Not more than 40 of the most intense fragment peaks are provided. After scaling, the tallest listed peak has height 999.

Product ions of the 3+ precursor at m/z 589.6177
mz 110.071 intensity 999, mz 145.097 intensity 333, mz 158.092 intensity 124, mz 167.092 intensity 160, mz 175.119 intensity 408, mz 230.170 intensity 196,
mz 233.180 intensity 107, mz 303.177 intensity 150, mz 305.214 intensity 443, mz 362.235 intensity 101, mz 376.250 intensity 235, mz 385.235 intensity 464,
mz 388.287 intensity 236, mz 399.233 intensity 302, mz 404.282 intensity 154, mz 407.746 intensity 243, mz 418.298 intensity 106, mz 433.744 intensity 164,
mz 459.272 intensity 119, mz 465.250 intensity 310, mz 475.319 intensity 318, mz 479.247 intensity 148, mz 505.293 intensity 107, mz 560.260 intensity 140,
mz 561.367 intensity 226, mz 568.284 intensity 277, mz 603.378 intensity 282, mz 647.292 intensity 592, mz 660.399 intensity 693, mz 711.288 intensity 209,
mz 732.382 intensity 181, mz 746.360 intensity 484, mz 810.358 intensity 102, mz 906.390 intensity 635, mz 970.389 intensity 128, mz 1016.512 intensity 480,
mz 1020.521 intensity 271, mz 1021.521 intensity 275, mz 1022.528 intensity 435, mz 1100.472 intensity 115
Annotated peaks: 110.071 is immonium H, 660.399 is b4, 906.390 is y9-CH4SO, 647.292 is y7-CH4SO, 746.360 is y8-CH4SO, 305.214 is intact tag, 175.119 is y1, 475.319 is b2, 399.233 is b5++, 603.378 is b3, 568.284 is precursor-CH4SO+++, 711.288 is y7, 479.247 is b6++, 560.260 is y6-CH4SO, 970.389 is y9, 158.092 is y1-NH3, 1100.472 is y11-CH4SO, 418.298 is b1, 810.358 is y8
Interpretation: (+304.21)-IGQGHC(+57.02)VSGM(+15.99)GMGR - 0.80; (+304.21)-IGQGHC(+57.02)VSGMGM(+15.99)GR - 0.20
Same sequence; the site is what is uncertain.
Measured neutral mass: 1765.831 Da

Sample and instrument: Source organism: Homo sapiens. Protein cleavage by trypsin. Mass spectrometer: Orbitrap Exploris 480. Fragmentation method: HCD.